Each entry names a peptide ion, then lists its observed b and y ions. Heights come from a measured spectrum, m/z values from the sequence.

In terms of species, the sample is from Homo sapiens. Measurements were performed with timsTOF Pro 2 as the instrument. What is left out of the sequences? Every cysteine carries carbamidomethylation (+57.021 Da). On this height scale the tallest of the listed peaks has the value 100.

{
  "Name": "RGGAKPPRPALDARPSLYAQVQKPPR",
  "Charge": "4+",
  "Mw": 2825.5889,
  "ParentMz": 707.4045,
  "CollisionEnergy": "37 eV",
  "peakList": [[1383.774,16,"y12"],[1216.691,7,"b12"],[1052.082,21,"b20++"],[1004.060,45,"y18++"],[923.542,41,"y8"],[852.505,7,"y7"],[820.490,36,"b8"],[814.461,24,"b16++"],[805.960,44,"y14++"],[724.446,8,"y6"],[692.391,24,"y12++"],[625.378,39,"y5"],[608.849,100,"b12++"],[600.348,24,"y10++"],[567.336,16,"b6"],[497.319,21,"y4"],[470.283,53,"b5"],[462.275,19,"y8++"],[410.749,70,"b8++"],[342.188,18,"b4"],[272.172,19,"y2"]]
}

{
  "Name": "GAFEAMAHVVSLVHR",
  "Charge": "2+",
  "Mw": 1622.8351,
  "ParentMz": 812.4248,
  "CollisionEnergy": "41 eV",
  "peakList": [[1219.673,37,"y11"],[1148.636,9,"y10"],[1017.595,17,"y9"],[1013.487,8,"b10"],[946.558,18,"y8"],[914.419,8,"b9"],[815.350,23,"b8"],[809.499,10,"y7"],[710.431,8,"y6"],[678.292,28,"b7"],[611.362,8,"y5"],[607.254,10,"b6"],[524.330,19,"y4"],[411.246,53,"y3"],[405.177,43,"b4"],[312.178,100,"y2"]]
}

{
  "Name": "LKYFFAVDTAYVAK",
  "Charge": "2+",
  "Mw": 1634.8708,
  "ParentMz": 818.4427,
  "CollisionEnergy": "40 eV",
  "peakList": [[1394.699,9,"y12"],[1319.667,9,"b11"],[1231.636,70,"y11"],[1085.567,10,"b9"],[1084.567,35,"y10"],[937.499,45,"y9"],[866.462,25,"y8"],[767.393,10,"y7"],[699.386,11,"b5"],[652.366,25,"y6"],[552.318,34,"b4"],[551.319,53,"y5"],[480.282,74,"y4"],[405.250,100,"b3"],[218.150,35,"y2"]]
}

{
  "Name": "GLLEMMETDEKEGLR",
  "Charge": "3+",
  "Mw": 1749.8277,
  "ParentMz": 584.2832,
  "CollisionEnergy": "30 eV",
  "peakList": [[1338.603,24,"y11"],[1207.562,7,"y10"],[1076.522,41,"y9"],[947.479,43,"y8"],[846.432,11,"y7"],[790.868,23,"y13++"],[734.326,26,"y12++"],[731.405,48,"y6"],[675.320,40,"b6"],[669.805,31,"y11++"],[604.285,100,"y10++"],[602.362,45,"y5"],[538.765,27,"y9++"],[474.267,15,"y4"],[474.243,26,"y8++"],[345.224,5,"y3"],[284.197,19,"b3"]]
}

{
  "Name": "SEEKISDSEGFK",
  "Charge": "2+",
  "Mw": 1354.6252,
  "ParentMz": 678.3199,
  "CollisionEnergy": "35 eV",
  "peakList": [[1139.558,69,"y10"],[1062.459,21,"b10"],[1010.515,32,"y9"],[882.420,100,"y8"],[789.362,7,"b7"],[769.336,96,"y7"],[682.304,8,"y6"],[674.336,40,"b6"],[587.304,73,"b5"],[567.277,61,"y5"],[480.245,16,"y4"],[474.219,8,"b4"],[351.203,46,"y3"],[346.124,21,"b3"],[217.082,44,"b2"]]
}

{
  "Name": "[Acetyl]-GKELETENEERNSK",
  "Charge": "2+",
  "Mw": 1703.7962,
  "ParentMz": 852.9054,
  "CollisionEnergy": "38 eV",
  "peakList": [[1348.634,22,"y11"],[1235.550,100,"y10"],[1106.507,56,"y9"],[943.437,14,"b8"],[762.374,15,"y6"],[599.304,23,"b5"],[470.261,6,"b4"],[357.177,44,"b3"]]
}

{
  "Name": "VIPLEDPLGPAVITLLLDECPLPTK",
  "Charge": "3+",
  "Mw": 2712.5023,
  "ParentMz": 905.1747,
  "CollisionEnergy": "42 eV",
  "peakList": [[1512.834,16,"y13"],[1185.618,21,"y10"],[1072.534,37,"y9"],[959.450,37,"y8"],[715.381,32,"y6"],[649.855,100,"y11++"],[593.313,69,"y10++"],[555.350,73,"y5"],[310.213,65,"b3"]]
}

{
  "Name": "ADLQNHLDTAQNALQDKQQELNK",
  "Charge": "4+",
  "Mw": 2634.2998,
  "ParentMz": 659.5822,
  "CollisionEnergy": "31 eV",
  "peakList": [[1168.583,51,"y20++"],[1002.521,71,"y8"],[979.003,51,"y17++"],[907.427,82,"b8"],[817.400,64,"b15++"],[778.905,49,"y13++"],[759.400,18,"y6"],[714.876,79,"y12++"],[657.854,60,"y11++"],[631.341,31,"y5"],[622.336,67,"y10++"],[565.794,15,"y9++"],[540.259,31,"b10++"],[503.282,49,"y4"],[501.764,35,"y8++"],[454.217,19,"b8++"],[380.203,64,"y6++"],[374.240,100,"y3"],[261.156,81,"y2"]]
}

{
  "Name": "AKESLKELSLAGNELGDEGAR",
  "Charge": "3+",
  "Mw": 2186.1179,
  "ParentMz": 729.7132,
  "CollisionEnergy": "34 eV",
  "peakList": [[1470.780,16,"b14"],[1401.697,7,"y14"],[1341.737,28,"b13"],[1288.613,16,"y13"],[1227.694,18,"b12"],[1201.581,22,"y12"],[1170.673,9,"b11"],[1099.636,7,"b10"],[1088.497,25,"y11"],[1017.460,47,"y10"],[994.500,28,"y19++"],[986.552,10,"b9"],[960.438,40,"y9"],[929.979,7,"y18++"],[899.520,22,"b8"],[846.395,42,"y8"],[820.946,8,"b16++"],[792.436,67,"b15++"],[786.436,41,"b7"],[735.894,85,"b14++"],[717.353,90,"y7"],[701.352,25,"y14++"],[671.372,62,"b13++"],[657.393,38,"b6"],[614.351,54,"b12++"],[604.269,100,"y6"],[601.294,40,"y12++"],[585.840,40,"b11++"],[550.322,25,"b10++"],[547.247,43,"y5"],[544.752,22,"y11++"],[529.298,45,"b5"],[493.779,21,"b9++"],[480.723,40,"y9++"],[432.220,31,"y4"],[423.701,9,"y8++"],[416.214,60,"b4"],[393.721,7,"b7++"],[329.182,39,"b3"],[303.178,19,"y3"],[200.139,72,"b2"]]
}